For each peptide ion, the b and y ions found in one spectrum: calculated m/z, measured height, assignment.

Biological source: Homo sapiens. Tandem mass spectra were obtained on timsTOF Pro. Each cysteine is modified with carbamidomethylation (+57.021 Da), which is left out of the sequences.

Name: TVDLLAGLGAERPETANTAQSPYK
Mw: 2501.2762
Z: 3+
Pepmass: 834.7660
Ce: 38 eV
mzs: [316.150,407.229,429.234,494.261,542.318,613.356,622.320,670.377,693.357,731.868,783.461,794.404,796.389,831.908,860.418,908.447,911.520,916.961,945.471,979.484,980.990,1037.532,1080.532,1094.074,1151.587,1196.663,1306.627]
intensities: [92,40,60,48,22,65,35,11,22,73,73,35,39,50,46,50,21,64,49,36,47,56,100,24,44,24,5]
annotation: ["b3","y3","b4","y4","b5","b6","y5","b7","y6","y13++","b8","y7","y14++","y15++","y16++","y8","b10","y17++","y18++","y9","y19++","y20++","y10","y21++","y22++","b12","y12"]

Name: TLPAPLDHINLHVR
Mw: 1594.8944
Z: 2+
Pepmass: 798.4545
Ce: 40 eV
mzs: [274.187,411.246,524.330,638.373,751.457,888.516,1003.543,1116.627,1213.680,1284.717,1381.770,1421.790]
intensities: [32,23,49,100,25,25,35,29,18,10,26,6]
annotation: ["y2","y3","y4","y5","y6","y7","y8","y9","y10","y11","y12","b13"]

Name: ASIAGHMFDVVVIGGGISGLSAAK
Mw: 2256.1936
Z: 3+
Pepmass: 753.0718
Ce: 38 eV
mzs: [343.198,376.219,465.711,537.278,564.779,633.357,746.441,815.387,860.484,917.505,930.414,1029.482,1030.589,1128.551,1227.619]
intensities: [58,76,72,80,98,100,51,67,67,89,46,53,30,39,58]
annotation: ["b4","y4","b9++","b6","b11++","y7","y8","b8","y10","y11","b9","b10","y12","b11","b12"]

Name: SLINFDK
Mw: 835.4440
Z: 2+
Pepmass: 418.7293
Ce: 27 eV
mzs: [201.123,523.251,575.319,636.335,749.419]
intensities: [37,66,40,100,58]
annotation: ["b2","y4","b5","y5","y6"]

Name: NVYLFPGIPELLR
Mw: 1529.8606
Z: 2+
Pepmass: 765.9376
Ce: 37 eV
mzs: [377.182,401.287,490.266,627.382,637.334,740.466,797.488,894.541,904.493,1041.609,1154.693,1317.757]
intensities: [98,100,92,19,52,51,63,79,26,45,35,41]
annotation: ["b3","y3","b4","y5","b5","y6","y7","y8","b8","y9","y10","y11"]

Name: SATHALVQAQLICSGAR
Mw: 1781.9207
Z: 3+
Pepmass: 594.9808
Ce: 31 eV
mzs: [388.708,468.220,550.240,581.304,663.324,680.373,776.408,808.431,879.468,904.467,975.504,1007.527]
intensities: [100,59,50,37,43,24,58,50,35,47,34,27]
annotation: ["y7++","b5","y5","b6","y6","b7","y7","b8","b9","y8","y9","b10"]

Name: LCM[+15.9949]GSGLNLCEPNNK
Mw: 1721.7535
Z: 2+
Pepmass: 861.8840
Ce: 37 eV
mzs: [421.157,472.251,478.179,601.294,735.316,761.325,874.409,962.443,988.452,1101.536,1245.589,1251.517,1302.611]
intensities: [35,51,100,57,45,61,42,47,42,36,5,46,14]
annotation: ["b3","y4","b4","y5","b7","y6","y7","b9","y8","y9","y11","b11","y12"]

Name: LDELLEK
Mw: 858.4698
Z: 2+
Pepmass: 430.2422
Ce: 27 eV
mzs: [276.155,358.161,389.239,471.245,502.324,631.366,746.393]
intensities: [100,81,46,75,33,26,65]
annotation: ["y2","b3","y3","b4","y4","y5","y6"]

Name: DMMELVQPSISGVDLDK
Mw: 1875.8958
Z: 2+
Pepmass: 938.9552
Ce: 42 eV
mzs: [262.140,375.224,378.115,490.251,507.158,620.242,646.341,719.310,733.373,846.457,847.369,933.489,1030.542,1158.600,1257.668,1499.795]
intensities: [21,23,27,16,8,24,10,43,27,12,17,15,100,21,26,12]
annotation: ["y2","y3","b3","y4","b4","b5","y6","b6","y7","y8","b7","y9","y10","y11","y12","y14"]

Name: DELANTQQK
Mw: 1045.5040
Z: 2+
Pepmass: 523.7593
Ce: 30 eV
mzs: [245.077,275.171,358.161,504.278,618.321,689.358,802.442]
intensities: [41,33,50,11,100,68,23]
annotation: ["b2","y2","b3","y4","y5","y6","y7"]

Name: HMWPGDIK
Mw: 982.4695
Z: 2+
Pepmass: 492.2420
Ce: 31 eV
mzs: [260.197,269.107,375.224,432.245,455.186,529.298,552.239,609.260,715.377,724.287,846.418]
intensities: [56,64,57,49,51,100,54,62,62,98,84]
annotation: ["y2","b2","y3","y4","b3","y5","b4","b5","y6","b6","y7"]